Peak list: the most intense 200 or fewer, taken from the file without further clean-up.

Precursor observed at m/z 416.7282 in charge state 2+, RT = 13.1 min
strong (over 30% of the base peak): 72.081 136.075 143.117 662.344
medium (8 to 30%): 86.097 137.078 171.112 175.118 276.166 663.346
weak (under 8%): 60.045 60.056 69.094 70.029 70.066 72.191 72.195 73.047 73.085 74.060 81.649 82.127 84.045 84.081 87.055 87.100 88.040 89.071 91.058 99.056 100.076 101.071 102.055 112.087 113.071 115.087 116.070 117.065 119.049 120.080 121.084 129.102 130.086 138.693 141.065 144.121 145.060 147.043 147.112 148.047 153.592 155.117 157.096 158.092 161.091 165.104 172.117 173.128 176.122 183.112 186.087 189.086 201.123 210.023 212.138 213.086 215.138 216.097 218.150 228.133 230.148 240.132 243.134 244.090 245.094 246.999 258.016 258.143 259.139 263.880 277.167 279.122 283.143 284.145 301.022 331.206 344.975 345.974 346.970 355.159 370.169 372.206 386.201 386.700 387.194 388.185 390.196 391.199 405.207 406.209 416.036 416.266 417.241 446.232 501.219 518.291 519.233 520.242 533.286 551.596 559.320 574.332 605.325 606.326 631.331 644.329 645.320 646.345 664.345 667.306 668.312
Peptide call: AVGSLETR 0.99
Mods: none | Matched intensity: 70% | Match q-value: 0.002 | Protein match: Putative DNA recombination protein RmuC (NITMOv2_0415, A0A0K2G795) | Organism: Nitrospira moscoviensis | Neutral mass: 831.442 Da
Peak assignments: {"143.117": "a_2", "72.081": "Imm-V", "662.344": "y_6", "86.097": "Imm-L/I", "171.112": "b_2", "276.166": "y_2", "175.118": "y_1", "663.346": "y_6 M+1", "129.102": "int VG-CO", "158.092": "y_1-NH3", "144.121": "a_2 M+1", "405.207": "y_3", "605.325": "y_5", "518.291": "y_4", "240.132": "int GSL-H2O", "74.060": "Imm-T", "259.139": "y_2-NH3", "258.143": "int GSL", "102.055": "Imm-E", "644.329": "y_6-H2O", "112.087": "Imm-R-NH3", "173.128": "int SL-CO", "145.060": "int GS", "84.045": "Imm-E-H2O", "201.123": "int SL", "387.194": "y_3-H2O", "228.133": "b_3", "157.096": "int VG", "243.134": "int LE", "87.100": "Imm-L/I M+1", "606.326": "y_5 M+1", "183.112": "int SL-H2O", "664.345": "y_6 M+2", "277.167": "y_2 M+1", "172.117": "b_2 M+1", "176.122": "y_1 M+1", "406.209": "y_3 M+1", "117.065": "int GS-CO", "372.206": "y_7-H2O²⁺", "60.045": "Imm-S", "645.320": "y_6-NH3", "215.138": "int LE-CO", "388.185": "y_3-NH3"}
Further peaks fit a co-eluting peptide: TSSLDGVR, charge 2, m/z 417.72; its peaks: b_2 189.086, y_3 331.206, y_4 446.232, y_5 559.320, y_6 646.345

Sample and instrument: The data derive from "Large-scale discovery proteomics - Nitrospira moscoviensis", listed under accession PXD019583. The sample analysed here came from Nitrospira moscoviensis. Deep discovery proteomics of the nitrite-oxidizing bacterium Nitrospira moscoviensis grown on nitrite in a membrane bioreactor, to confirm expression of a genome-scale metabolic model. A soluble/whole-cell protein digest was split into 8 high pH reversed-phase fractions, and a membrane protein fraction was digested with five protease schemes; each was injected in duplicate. Conditions of this sample: run type: fraction series; strain: M-1; genome: NZ_CP011801.1; material: cells; medium: NOB mineral salts medium with nitrite; setting: membrane bioreactor, steady state; extract: soluble protein fraction, high pH reversed-phase fractionated; fraction: high pH fraction 1. The enzyme used for digestion was trypsin. The experiment used Q Exactive as its mass spectrometer.